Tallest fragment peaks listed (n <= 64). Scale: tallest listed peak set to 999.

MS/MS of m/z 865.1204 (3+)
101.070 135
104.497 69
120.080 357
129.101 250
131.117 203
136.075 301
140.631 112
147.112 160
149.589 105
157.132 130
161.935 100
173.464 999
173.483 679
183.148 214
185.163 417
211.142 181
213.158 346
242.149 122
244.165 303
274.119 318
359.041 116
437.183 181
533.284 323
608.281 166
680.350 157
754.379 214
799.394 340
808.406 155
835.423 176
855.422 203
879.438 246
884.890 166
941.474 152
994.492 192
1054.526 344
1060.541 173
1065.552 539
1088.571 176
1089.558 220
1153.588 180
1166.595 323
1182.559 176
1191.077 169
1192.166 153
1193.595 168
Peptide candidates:
- LVEEIDKNFPLETPITYEALMK [probable]
Mods: none; Chemical formula: C119H189N25O37S; Monoisotopic mass: 2592.3397 Da; Error: -0.1 ppm; Intensity explained: 38%; Backbone bonds with an ion: 8 of 21; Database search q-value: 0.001; Precursor neutral mass: 2592.339 Da; Order taken from the database: L1-V2, E3-N8, P10-E12, P14-I15, Y17-M21
Ion assignments:
101.070 135 ?
104.497 69 ?
120.080 357 immonium F
129.101 250 y1-H2O
131.117 203 ?
136.075 301 immonium Y
140.631 112 ?
147.112 160 y1
149.589 105 ?
157.132 130 ?
161.935 100 ?
173.464 999 ?
173.483 679 ?
183.148 214 ?
185.163 417 a2
211.142 181 ?
213.158 346 b2
242.149 122 ?
244.165 303 ?
274.119 318 ?
359.041 116 ?
437.183 181 ?
533.284 323 y9^2+
608.281 166 ?
680.350 157 ?
754.379 214 y6
799.394 340 ?
808.406 155 ?
835.423 176 ?
855.422 203 y7
879.438 246 ?
884.890 166 ?
941.474 152 b8
994.492 192 ?
1054.526 344 ?
1060.541 173 ?
1065.552 539 y9
1088.571 176 b9
1089.558 220 ?
1153.588 180 ?
1166.595 323 y10
1182.559 176 y20-NH3^2+
1191.077 169 y20^2+
1192.166 153 ?
1193.595 168 ?

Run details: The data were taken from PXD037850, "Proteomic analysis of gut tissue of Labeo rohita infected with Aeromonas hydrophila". Material from Labeo rohita was analysed. Protein cleavage by trypsin. The spectra come from Orbitrap Fusion, and fragmentation was by HCD.